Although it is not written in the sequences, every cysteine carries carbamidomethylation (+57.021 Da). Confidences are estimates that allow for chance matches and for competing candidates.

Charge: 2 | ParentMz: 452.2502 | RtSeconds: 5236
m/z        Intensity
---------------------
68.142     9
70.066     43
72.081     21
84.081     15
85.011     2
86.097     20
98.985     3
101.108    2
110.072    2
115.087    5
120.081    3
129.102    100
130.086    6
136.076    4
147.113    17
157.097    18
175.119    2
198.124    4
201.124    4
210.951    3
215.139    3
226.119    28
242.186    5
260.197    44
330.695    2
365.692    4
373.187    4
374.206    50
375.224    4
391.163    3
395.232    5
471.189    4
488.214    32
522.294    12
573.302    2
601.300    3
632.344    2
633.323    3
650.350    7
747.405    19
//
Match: GVPQFDLK
Confidence: 99%
Next best: none
Modifications: none
Theoretical neutral mass: 902.4862 Da
Explained intensity: 90%
Cleavages seen: 6 of 7
Precursor neutral mass: 902.486 Da
Order not shown by the fragments: G1-V2
Interpreted peaks: y1 147.113, y2 260.197, y3 375.224, y4 522.294, y5 650.350, y6 747.405, y6(2+) 374.206, b2 157.097, y1-17 130.086, y2-18 242.186, y5-18 632.344, y5-17 633.323, y6-17(2+) 365.692, a2 129.102, int(PQ-28) 198.124, int(PQ) 226.119, int(PQF) 373.187, int(QFD) 391.163, int(PQFD) 488.214, int(PQFDL) 601.300, immonium P 70.066, immonium V 72.081, immonium K-17 84.081, immonium L/I 86.097, immonium K 101.108, immonium F 120.081

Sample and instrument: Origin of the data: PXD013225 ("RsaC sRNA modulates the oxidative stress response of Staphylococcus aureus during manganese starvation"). organism=Staphylococcus aureus. Recorded for this sample: material: cytoplasmic proteins; method: label-free nanoLC-MS/MS. Proteins were cut into peptides with trypsin.